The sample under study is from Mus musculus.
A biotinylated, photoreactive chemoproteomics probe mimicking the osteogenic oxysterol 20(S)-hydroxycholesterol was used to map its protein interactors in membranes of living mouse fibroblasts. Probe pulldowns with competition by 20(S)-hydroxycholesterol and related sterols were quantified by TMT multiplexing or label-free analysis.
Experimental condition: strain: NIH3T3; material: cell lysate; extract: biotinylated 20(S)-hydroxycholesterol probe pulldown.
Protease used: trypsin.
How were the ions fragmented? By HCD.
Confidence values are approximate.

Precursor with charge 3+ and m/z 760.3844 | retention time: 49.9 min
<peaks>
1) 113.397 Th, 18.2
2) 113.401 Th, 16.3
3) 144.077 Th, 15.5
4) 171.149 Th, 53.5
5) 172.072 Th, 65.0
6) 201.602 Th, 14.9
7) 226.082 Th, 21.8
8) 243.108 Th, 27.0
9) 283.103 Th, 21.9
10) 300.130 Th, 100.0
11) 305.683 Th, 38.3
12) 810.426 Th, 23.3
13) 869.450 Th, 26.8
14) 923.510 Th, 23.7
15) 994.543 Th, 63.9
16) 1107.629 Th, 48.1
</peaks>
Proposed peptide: [Carbamyl]-QAGIEPGPDTYLALLNAHAER, low
Fragment ions: b3 (300.13); b1 (172.07); y9 (994.54); y10 (1107.63); b2 (243.11); y16 2+ (869.45); y8 (923.51); y7 (810.43); b3-NH3 (283.10); b2-NH3 (226.08); a1 (144.08)